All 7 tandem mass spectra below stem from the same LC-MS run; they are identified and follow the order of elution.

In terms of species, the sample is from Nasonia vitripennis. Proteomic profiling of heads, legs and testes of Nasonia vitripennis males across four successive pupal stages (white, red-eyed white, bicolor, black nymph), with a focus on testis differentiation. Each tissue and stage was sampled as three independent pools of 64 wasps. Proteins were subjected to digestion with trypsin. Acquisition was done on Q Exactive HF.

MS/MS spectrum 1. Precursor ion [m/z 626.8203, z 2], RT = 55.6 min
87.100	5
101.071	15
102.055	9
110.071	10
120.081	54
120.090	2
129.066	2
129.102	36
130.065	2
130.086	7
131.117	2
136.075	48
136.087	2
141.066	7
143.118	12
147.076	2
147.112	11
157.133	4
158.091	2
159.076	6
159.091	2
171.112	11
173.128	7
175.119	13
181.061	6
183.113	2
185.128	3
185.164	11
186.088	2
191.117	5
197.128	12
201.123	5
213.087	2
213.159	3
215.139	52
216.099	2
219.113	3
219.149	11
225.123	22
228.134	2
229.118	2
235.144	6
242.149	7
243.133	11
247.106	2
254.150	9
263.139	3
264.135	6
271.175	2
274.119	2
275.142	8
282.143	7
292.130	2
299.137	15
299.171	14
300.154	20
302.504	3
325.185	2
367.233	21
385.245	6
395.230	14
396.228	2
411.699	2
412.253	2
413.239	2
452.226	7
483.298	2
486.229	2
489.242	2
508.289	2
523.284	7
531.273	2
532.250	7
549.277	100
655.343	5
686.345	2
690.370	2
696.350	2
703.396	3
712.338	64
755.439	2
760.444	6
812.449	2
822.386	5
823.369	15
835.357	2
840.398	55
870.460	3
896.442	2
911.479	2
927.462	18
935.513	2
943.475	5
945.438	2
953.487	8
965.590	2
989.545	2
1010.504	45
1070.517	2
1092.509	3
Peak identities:
| m/z | ion |
|---|---|
| 175.12 | y1 |
| 452.23 | y4 |
| 549.28 | y5 |
| 275.14 | y5^2+ |
| 712.34 | y6 |
| 840.40 | y7 |
| 953.49 | y8 |
| 1010.50 | y9 |
| 243.13 | b2 |
| 300.15 | b3 |
| 413.24 | b4 |
| 158.09 | y1-NH3 |
| 532.25 | y5-NH3 |
| 823.37 | y7-NH3 |
| 225.12 | b2-H2O |
| 282.14 | b3-H2O |
| 395.23 | b4-H2O |
| 523.28 | b5-H2O |
| 686.35 | b6-H2O |
| 102.06 | a1 |
| 215.14 | a2 |
| 385.25 | a4 |
| 143.12 | int. LG-CO |
| 171.11 | int. LG |
| 242.15 | int. LQ |
| 264.14 | int. QY-CO |
| 292.13 | int. QY |
| 299.17 | int. GLQ |
| 412.25 | int. LGLQ |
| 101.07 | immonium Q |
| 136.08 | immonium Y |
Interpretation: ELGLQYPGGYR
ID confidence: 99%
Mods: none
Formula: C57H85N15O17
Precursor mass error: +1.0 ppm
Explained intensity: 61%
Protein: Alpha-galactosidase (100117222, A0A7M7LJT6)
Taxon: Nasonia vitripennis

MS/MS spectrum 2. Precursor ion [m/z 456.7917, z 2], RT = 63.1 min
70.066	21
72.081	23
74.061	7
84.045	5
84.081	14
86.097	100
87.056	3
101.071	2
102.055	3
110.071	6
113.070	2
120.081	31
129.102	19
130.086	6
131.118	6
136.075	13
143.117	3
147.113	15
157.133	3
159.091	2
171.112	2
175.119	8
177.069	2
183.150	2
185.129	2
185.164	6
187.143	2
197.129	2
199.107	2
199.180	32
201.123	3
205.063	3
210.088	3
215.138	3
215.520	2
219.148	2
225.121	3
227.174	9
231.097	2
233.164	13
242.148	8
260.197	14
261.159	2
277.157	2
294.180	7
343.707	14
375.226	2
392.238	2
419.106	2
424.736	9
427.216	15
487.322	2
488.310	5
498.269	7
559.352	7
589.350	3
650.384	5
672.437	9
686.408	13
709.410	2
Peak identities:
| m/z | ion |
|---|---|
| 147.11 | y1 |
| 260.20 | y2 |
| 375.23 | y3 |
| 488.31 | y4 |
| 589.35 | y5 |
| 686.41 | y6 |
| 343.71 | y6^2+ |
| 227.17 | b2 |
| 129.10 | y1-H2O |
| 130.09 | y1-NH3 |
| 199.18 | a2 |
| 171.11 | int. PT-CO |
| 187.14 | int. TI-CO |
| 197.13 | int. TI-H2O |
| 199.11 | int. PT |
| 215.14 | int. TI |
| 427.22 | int. PTID |
| 70.07 | immonium P |
| 74.06 | immonium T |
| 84.08 | immonium K-NH3 |
| 86.10 | immonium L/I |
Interpretation: LLPTIDLK
ID confidence: 99%
Mods: none
Formula: C43H77N9O12
Precursor mass error: -0.4 ppm
Explained intensity: 58%
Protein: 4-hydroxyphenylpyruvate dioxygenase (A0A7M7LR21)
Taxon: Nasonia vitripennis

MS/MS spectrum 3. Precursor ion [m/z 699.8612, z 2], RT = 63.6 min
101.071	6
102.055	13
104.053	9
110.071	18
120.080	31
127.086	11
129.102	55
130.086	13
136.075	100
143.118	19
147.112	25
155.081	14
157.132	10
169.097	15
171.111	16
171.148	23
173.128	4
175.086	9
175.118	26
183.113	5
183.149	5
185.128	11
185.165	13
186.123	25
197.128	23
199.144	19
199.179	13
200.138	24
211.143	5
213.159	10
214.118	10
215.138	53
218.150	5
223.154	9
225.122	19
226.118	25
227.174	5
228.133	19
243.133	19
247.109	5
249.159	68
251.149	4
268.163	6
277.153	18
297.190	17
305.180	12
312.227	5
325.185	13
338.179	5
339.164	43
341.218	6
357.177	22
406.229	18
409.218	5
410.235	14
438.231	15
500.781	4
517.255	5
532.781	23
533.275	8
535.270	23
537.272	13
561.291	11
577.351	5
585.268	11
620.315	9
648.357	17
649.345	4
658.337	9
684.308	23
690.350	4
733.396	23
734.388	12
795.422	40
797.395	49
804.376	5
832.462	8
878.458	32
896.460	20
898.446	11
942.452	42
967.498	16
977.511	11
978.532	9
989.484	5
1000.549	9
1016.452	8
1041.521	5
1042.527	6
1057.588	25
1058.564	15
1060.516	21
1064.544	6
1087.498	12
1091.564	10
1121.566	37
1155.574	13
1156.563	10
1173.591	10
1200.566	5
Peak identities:
| m/z | ion |
|---|---|
| 147.11 | y1 |
| 218.15 | y2 |
| 305.18 | y3 |
| 406.23 | y4 |
| 535.27 | y5 |
| 648.36 | y6 |
| 795.42 | y7 |
| 942.45 | y8 |
| 1041.52 | y9 |
| 1155.57 | y10 |
| 243.13 | b2 |
| 357.18 | b3 |
| 129.10 | y1-H2O |
| 130.09 | y1-NH3 |
| 200.14 | y2-H2O |
| 517.26 | y5-H2O |
| 878.46 | y8-CH4SO |
| 1091.56 | y10-CH4SO |
| 225.12 | b2-H2O |
| 339.16 | b3-H2O |
| 438.23 | b4-H2O |
| 585.27 | b5-H2O |
| 102.06 | a1 |
| 215.14 | a2 |
| 690.35 | parent-H2O^2+ |
| 104.05 | immonium M |
| 120.08 | immonium F |
| 1042.53 | y9 isotope |
Interpretation: ELNVM(ox)FIETSAK via the M+1 peak
ID confidence: 90%
Mods: oxidation on M5
Formula: C61H100N14O21S
Explained intensity: 35%

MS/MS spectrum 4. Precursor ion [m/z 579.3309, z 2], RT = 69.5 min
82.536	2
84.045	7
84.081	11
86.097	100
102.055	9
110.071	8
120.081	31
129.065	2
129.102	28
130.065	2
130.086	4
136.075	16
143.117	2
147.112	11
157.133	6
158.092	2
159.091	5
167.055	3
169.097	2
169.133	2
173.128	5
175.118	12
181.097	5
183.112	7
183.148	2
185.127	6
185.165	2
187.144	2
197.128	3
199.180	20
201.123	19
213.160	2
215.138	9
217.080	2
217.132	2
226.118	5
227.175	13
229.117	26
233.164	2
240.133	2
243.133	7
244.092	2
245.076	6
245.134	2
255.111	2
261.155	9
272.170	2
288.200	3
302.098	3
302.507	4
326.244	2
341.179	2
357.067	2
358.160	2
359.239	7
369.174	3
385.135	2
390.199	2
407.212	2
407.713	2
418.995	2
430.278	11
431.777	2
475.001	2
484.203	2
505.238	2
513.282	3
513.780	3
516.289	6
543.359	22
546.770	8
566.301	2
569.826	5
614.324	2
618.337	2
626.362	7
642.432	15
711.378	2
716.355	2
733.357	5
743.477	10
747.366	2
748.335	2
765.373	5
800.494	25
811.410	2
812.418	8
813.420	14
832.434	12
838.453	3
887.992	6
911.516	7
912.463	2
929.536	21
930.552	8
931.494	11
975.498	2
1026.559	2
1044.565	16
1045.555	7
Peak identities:
| m/z | ion |
|---|---|
| 175.12 | y1 |
| 288.20 | y2 |
| 359.24 | y3 |
| 430.28 | y4 |
| 543.36 | y5 |
| 642.43 | y6 |
| 743.48 | y7 |
| 800.49 | y8 |
| 929.54 | y9 |
| 1044.57 | y10 |
| 229.12 | b2 |
| 358.16 | b3 |
| 158.09 | y1-NH3 |
| 911.52 | y9-H2O |
| 1026.56 | y10-H2O |
| 513.78 | y10-H2O^2+ |
| 201.12 | a2 |
| 157.13 | int. LA-CO |
| 185.13 | int. LA |
| 185.17 | int. VL-CO |
| 213.16 | int. VL |
| 217.08 | int. DE-CO |
| 245.08 | int. DE |
| 302.10 | int. DEG |
| 84.05 | immonium E-H2O |
| 86.10 | immonium L/I |
| 102.06 | immonium E |
Interpretation: IDEGTVLAAIR
ID confidence: 99%
Mods: none
Formula: C50H88N14O17
Precursor mass error: +1.8 ppm
Explained intensity: 47%

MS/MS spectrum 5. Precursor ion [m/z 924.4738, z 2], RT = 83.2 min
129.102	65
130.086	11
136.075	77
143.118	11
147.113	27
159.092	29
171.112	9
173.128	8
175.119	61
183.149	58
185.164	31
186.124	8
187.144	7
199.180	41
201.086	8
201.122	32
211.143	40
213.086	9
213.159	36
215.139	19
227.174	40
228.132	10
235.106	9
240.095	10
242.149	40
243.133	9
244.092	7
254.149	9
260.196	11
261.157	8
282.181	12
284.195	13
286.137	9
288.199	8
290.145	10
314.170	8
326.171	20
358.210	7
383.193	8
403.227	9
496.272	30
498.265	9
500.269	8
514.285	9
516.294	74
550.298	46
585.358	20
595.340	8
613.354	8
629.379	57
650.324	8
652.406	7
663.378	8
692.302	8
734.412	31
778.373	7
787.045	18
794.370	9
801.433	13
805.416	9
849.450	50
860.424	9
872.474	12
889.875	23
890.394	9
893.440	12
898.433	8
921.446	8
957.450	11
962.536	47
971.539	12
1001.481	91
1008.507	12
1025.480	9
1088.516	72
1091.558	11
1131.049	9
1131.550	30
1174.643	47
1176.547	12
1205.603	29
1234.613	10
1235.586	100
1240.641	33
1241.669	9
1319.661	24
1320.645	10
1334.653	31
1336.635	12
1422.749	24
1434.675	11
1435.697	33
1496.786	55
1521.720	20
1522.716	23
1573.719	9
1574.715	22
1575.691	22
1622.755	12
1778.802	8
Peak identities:
| m/z | ion |
|---|---|
| 175.12 | y1 |
| 516.29 | y4 |
| 629.38 | y5 |
| 1001.48 | y8 |
| 1088.52 | y9 |
| 1235.59 | y10 |
| 1334.65 | y11 |
| 1435.70 | y12 |
| 213.16 | b2 |
| 284.20 | b3 |
| 514.29 | b5 |
| 613.35 | b6 |
| 496.27 | b5-H2O |
| 595.34 | b6-H2O |
| 185.16 | a2 |
| 585.36 | a6 |
| 314.17 | int. LAE |
| 326.17 | int. DLP |
Interpretation: VLAETVFSPC(cam)DLPPFR
ID confidence: 99%
Mods: carbamidomethylation on C10
Formula: C85H130N20O24S
Precursor mass error: +2.3 ppm
Explained intensity: 32%
Protein: MoaB/Mog domain-containing protein (A0A7M7QWC9)
Taxon: Nasonia vitripennis

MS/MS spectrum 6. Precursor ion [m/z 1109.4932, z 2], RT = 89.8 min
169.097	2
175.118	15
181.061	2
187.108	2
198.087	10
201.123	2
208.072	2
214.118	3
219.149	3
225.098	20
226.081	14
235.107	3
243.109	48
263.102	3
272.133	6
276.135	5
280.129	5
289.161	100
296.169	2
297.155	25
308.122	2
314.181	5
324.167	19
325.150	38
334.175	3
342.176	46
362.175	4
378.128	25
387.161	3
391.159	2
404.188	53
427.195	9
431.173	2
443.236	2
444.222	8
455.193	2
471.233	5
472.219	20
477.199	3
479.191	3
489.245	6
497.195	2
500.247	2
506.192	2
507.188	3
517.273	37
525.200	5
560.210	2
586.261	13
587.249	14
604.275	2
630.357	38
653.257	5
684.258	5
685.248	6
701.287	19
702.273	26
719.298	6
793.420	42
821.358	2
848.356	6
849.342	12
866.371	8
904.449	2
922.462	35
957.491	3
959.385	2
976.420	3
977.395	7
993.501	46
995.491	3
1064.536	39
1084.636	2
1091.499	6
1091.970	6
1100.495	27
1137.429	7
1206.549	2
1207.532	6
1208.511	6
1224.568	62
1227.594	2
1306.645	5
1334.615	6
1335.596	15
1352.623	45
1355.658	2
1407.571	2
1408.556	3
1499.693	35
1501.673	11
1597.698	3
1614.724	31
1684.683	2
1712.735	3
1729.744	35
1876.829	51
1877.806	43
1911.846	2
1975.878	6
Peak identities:
| m/z | ion |
|---|---|
| 175.12 | y1 |
| 289.16 | y2 |
| 404.19 | y3 |
| 517.27 | y4 |
| 630.36 | y5 |
| 793.42 | y6 |
| 922.46 | y7 |
| 993.50 | y8 |
| 1064.54 | y9 |
| 1224.57 | y10 |
| 1352.62 | y11 |
| 1499.69 | y12 |
| 1614.72 | y13 |
| 1729.74 | y14 |
| 1876.83 | y15 |
| 1975.88 | y16 |
| 243.11 | b2 |
| 342.18 | b3 |
| 489.25 | b4 |
| 604.28 | b5 |
| 719.30 | b6 |
| 866.37 | b7 |
| 272.13 | y2-NH3 |
| 387.16 | y3-NH3 |
| 500.25 | y4-NH3 |
| 904.45 | y7-H2O |
| 1206.55 | y10-H2O |
| 1207.53 | y10-NH3 |
| 1334.62 | y11-H2O |
| 1335.60 | y11-NH3 |
| 1597.70 | y13-NH3 |
| 225.10 | b2-H2O |
| 226.08 | b2-NH3 |
| 324.17 | b3-H2O |
| 325.15 | b3-NH3 |
| 471.23 | b4-H2O |
| 472.22 | b4-NH3 |
| 586.26 | b5-H2O |
| 587.25 | b5-NH3 |
| 701.29 | b6-H2O |
| 702.27 | b6-NH3 |
| 848.36 | b7-H2O |
| 849.34 | b7-NH3 |
| 976.42 | b8-H2O |
| 977.40 | b8-NH3 |
| 1137.43 | b9-NH3 |
| 1407.57 | b12-H2O |
| 1408.56 | b12-NH3 |
| 1684.68 | b14-NH3 |
| 314.18 | a3 |
| 1100.50 | parent-H2O^2+ |
| 214.12 | int. NV |
| 235.11 | int. FD-CO |
| 263.10 | int. FD |
| 276.14 | int. FQ |
| 378.13 | int. FDD |
| 391.16 | int. DFQ |
| 431.17 | int. QC(cam)AA |
| 477.20 | int. VFDD |
| 506.19 | int. DDFQ |
| 525.20 | int. FDDF |
Interpretation: QNVFDDFQC(cam)AAEYLIDNR
ID confidence: 99%
Mods: carbamidomethylation on C9
Formula: C96H140N26O33S
Precursor mass error: -3.5 ppm
Explained intensity: 85%
Protein: Prolyl endopeptidase (A0A7M7LLY6)
Taxon: Nasonia vitripennis

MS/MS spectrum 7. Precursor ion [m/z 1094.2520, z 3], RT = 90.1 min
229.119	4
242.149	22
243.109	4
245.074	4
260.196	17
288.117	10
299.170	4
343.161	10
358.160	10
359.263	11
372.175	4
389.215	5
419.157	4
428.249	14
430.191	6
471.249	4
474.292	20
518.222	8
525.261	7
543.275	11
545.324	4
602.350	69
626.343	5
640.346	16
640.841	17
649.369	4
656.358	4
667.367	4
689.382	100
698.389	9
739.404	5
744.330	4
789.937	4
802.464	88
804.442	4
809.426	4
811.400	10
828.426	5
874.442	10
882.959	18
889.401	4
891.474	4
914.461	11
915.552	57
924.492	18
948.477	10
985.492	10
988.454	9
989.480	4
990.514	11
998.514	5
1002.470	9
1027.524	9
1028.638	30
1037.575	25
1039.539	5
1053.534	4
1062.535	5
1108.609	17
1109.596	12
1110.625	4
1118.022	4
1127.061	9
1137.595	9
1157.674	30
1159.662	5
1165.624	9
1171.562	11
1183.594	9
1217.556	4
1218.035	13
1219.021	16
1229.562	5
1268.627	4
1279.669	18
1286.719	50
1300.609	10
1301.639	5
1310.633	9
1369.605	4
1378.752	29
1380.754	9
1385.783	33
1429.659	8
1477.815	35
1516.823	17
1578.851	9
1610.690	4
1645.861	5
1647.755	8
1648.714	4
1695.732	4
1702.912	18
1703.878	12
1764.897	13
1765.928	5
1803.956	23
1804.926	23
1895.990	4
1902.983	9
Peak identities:
| m/z | ion |
|---|---|
| 260.20 | y2 |
| 359.26 | y3 |
| 474.29 | y4 |
| 545.32 | y5 |
| 602.35 | y6 |
| 689.38 | y7 |
| 802.46 | y8 |
| 915.55 | y9 |
| 1028.64 | y10 |
| 1157.67 | y11 |
| 1286.72 | y12 |
| 1385.78 | y13 |
| 1516.82 | y14 |
| 1645.86 | y15 |
| 1702.91 | y16 |
| 1803.96 | y17 |
| 1902.98 | y18 |
| 242.15 | b2 |
| 389.22 | b3 |
| 811.40 | b7 |
| 924.49 | b8 |
| 1037.58 | b9 |
| 1108.61 | b10 |
| 1165.62 | b11 |
| 1279.67 | b12 |
| 640.35 | b12^2+ |
| 1378.75 | b13 |
| 1477.82 | b14 |
| 739.40 | b14^2+ |
| 1578.85 | b15 |
| 789.94 | b15^2+ |
| 1764.90 | b17 |
| 882.96 | b17^2+ |
| 1895.99 | b18 |
| 948.48 | b18^2+ |
| 1062.54 | b20^2+ |
| 1127.06 | b21^2+ |
| 1183.59 | b22^2+ |
| 809.43 | b16-H2O^2+ |
| 874.44 | b17-NH3^2+ |
| 1053.53 | b20-H2O^2+ |
| 229.12 | int. VE |
| 243.11 | int. AGN |
| 288.12 | int. TGE |
| 343.16 | int. GADV |
| 358.16 | int. VEE |
| 372.18 | int. EEL |
| 419.16 | int. TGEM |
| 649.37 | int. PSHTII |
| 640.84 | b12^2+ isotope |
Interpretation: LQFPSHTIIAGNVVTGEMVEELILSGADVIK
ID confidence: 99%
Mods: none
Formula: C147H242N36O46S
Precursor mass error: -2.5 ppm
Explained intensity: 72%
Protein: GMP reductase (100119268, A0A7M7LJ88)
Taxon: Nasonia vitripennis